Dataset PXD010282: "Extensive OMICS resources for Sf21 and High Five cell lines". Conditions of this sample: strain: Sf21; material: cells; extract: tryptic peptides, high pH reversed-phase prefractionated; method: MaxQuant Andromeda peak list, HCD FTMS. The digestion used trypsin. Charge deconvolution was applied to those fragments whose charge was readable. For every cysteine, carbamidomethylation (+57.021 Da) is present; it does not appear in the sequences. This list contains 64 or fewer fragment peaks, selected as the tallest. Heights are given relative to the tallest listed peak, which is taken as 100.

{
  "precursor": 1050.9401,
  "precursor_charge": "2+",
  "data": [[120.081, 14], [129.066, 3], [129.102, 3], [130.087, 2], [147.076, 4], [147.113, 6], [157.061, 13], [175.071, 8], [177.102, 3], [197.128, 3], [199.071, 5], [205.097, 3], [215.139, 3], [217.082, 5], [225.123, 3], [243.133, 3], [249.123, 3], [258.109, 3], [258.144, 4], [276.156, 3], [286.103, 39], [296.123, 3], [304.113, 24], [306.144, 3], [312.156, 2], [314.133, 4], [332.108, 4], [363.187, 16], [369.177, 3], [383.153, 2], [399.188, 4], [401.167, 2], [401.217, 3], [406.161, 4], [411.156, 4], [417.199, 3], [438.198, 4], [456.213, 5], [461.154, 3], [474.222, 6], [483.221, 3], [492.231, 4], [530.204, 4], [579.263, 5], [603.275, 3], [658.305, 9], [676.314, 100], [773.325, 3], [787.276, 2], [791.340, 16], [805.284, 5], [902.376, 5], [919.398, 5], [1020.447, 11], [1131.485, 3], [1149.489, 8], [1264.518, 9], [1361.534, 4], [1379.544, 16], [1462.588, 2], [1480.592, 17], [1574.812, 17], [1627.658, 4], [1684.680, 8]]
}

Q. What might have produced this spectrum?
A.
- SSELGFTN[Deamidated]DETQDPSESEK	0.99

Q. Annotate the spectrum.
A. 120.081: F immonium, 129.102: y1-H2O, 130.087: y1-NH3, 147.076: a2, 147.113: y1, 157.061: b2-H2O, 175.071: b2, 177.102: GF-CO internal, 199.071: SE-H2O internal, 205.097: GF internal, 215.139: EL-CO internal, 217.082: SE internal, 225.123: EL-H2O internal, 243.133: EL internal, 249.123: FT internal, 258.144: y2-H2O, 276.156: y2, 286.103: b3-H2O, 296.123: PSE-H2O internal, 304.113: b3, 306.144: GFT internal, 314.133: PSE internal, 332.108: TN[Deamidated]D internal, 363.187: y3, 399.188: b4-H2O, 401.167: PSES internal, 417.199: b4, 456.213: b5-H2O, 461.154: TN[Deamidated]DE internal, 474.222: b5, 492.231: y4, 530.204: PSESE internal, 579.263: y5, 603.275: b6-H2O, 658.305: y6-H2O, 676.314: y6, 773.325: y7-H2O, 791.340: y7, 902.376: y8-NH3, 919.398: y8, 1020.447: y9, 1131.485: y10-H2O, 1149.489: y10, 1264.518: y11, 1361.534: y12-H2O, 1379.544: y12, 1462.588: y13-H2O, 1480.592: y13, 1627.658: y14, 1684.680: y15

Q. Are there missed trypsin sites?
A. The peptide contains none.

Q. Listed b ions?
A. b2, b3, b4 and b5.

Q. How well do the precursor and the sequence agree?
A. The calculated m/z is 1050.9400, so the error is +0.1 ppm.

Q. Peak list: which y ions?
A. y1, y2, y3, y4, y5, y6, y7, y8, y9, y10, y11, y12, y13, y14 and y15.